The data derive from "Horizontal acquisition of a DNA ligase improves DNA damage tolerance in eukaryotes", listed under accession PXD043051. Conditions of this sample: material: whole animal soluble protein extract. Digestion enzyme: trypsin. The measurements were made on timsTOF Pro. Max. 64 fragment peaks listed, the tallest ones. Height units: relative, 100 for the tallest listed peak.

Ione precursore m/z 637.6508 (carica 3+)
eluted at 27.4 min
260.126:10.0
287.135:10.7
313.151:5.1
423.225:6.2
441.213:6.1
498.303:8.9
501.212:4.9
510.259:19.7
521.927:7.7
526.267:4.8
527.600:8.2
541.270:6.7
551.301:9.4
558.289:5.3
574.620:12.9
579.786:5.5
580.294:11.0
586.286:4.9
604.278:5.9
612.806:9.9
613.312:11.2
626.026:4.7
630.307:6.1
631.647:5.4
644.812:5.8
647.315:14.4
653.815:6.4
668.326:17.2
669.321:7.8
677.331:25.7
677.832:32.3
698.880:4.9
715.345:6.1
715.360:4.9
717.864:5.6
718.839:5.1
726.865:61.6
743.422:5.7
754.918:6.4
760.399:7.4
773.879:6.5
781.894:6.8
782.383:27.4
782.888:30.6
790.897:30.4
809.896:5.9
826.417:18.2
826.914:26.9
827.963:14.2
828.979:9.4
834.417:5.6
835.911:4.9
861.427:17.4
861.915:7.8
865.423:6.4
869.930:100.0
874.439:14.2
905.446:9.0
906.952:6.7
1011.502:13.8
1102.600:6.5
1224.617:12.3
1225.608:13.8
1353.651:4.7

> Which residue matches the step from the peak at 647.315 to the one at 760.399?
The observed gap, 113.084, agrees with the residue mass of leucine or isoleucine (L/I), 113.084.

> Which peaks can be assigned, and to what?
y3 +FEK 423.225, y4 +S 510.259, y5 +H 647.315, y6 +L 760.399, y7 +N 874.439, y8 +H 1011.502, y11 +GGV 1224.617, y11++ 612.806, y12 +E 1353.651, y12++ 677.331, y13++ +V 726.865, y14++ +Q 790.897, y15++ +A 826.417, y16++ +S 869.930, y17++ +A 905.446, b3 +TAS 260.126, b6 +AQV 558.289, y12-H2O++ 668.326, y13-H2O++ 717.864, y14-H2O++ 781.894, y14-NH3++ 782.383, y16-NH3++ 861.427, b4-H2O 313.151, b5-H2O 441.213, b6-NH3 541.270, b7-H2O 669.321, prec-H2O+++ 631.647, internal SAQ 287.135, internal HSFE 501.212, y11++ isotope 613.312, y12++ isotope 677.832, y14-NH3++ isotope 782.888, y15++ isotope 826.914

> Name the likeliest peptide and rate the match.
TASAQVEGGVHNLHSFEK (prob. 99%)

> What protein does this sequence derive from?
Inosine-5'-monophosphate dehydrogenase (EDS130_LOCUS24332, A0A814V305, Adineta ricciae), residues 492 to 509 (not unique: other genes encoding it, 9).

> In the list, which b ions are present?
b3 and b6.

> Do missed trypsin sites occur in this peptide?
None were missed.